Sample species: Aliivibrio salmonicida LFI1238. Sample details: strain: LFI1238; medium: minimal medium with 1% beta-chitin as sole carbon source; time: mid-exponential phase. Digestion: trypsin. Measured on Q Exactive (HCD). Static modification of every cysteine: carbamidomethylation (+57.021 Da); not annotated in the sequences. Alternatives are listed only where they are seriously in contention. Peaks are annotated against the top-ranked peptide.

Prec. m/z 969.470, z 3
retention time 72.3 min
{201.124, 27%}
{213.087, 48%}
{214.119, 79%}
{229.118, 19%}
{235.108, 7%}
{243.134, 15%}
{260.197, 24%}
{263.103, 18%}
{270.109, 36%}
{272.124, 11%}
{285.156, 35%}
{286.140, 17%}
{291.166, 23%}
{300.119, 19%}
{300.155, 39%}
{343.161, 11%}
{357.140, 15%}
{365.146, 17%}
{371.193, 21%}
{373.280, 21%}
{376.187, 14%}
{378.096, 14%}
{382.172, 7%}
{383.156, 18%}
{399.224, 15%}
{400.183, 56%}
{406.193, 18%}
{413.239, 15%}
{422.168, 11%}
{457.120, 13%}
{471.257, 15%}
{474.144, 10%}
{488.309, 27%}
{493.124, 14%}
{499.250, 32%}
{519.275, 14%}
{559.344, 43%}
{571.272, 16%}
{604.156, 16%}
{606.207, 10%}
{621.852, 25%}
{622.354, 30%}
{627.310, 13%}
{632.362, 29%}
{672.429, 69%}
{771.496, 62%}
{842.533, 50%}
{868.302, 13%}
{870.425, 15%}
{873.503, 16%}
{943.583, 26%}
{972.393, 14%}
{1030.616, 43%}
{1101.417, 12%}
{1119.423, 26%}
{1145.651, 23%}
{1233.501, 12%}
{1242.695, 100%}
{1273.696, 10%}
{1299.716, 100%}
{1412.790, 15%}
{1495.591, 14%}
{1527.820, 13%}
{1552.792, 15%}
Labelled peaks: 260.197 -> y2; 373.280 -> y3; 488.309 -> y4; 559.344 -> y5; 672.429 -> y6; 771.496 -> y7; 842.533 -> y8; 943.583 -> y9; 1030.616 -> y10; 1145.651 -> y11; 1242.695 -> y12; 621.852 -> y12^2+; 1299.716 -> y13; 1412.790 -> y14; 1527.820 -> y15; 214.119 -> b2; 285.156 -> b3; 400.183 -> b4; 499.250 -> b5; 627.310 -> b6; 972.393 -> b9; 1119.423 -> b10; 382.172 -> b4-H2O; 383.156 -> b4-NH3; 1101.417 -> b10-H2O; 471.257 -> a5; 201.124 -> internal DL-CO; 213.087 -> internal PD; 229.118 -> internal DL; 235.108 -> internal FD-CO; 263.103 -> internal FD; 270.109 -> internal GPD; 286.140 -> internal VAD; 300.119 -> internal PDS; 300.155 -> internal LAD; 343.161 -> internal DVQ; 357.140 -> internal GPDS; 376.187 -> internal IFD; 378.096 -> internal DDM(+15.99); 399.224 -> internal VLAD; 413.239 -> internal LADI; 474.144 -> internal QDDD; 493.124 -> internal DDDM(+15.99); 571.272 -> internal PDSTAV; 622.354 -> y12^2+ M+1
Call: NVADVQDDDM(+15.99)IFDLGPDSTAVLADIIK
Confidence: 0.99
Chemical formula: C125H200N30O47S; Matched intensity: 82%; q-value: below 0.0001; Protein: Phosphoglycerate kinase (pgk, B6EMW2); Protein positions: 273-299; Organism: Aliivibrio salmonicida; Observed mass: 2905.388 Da; Order not fixed by the main ion series: N1-V2, I11-F12, I26-K27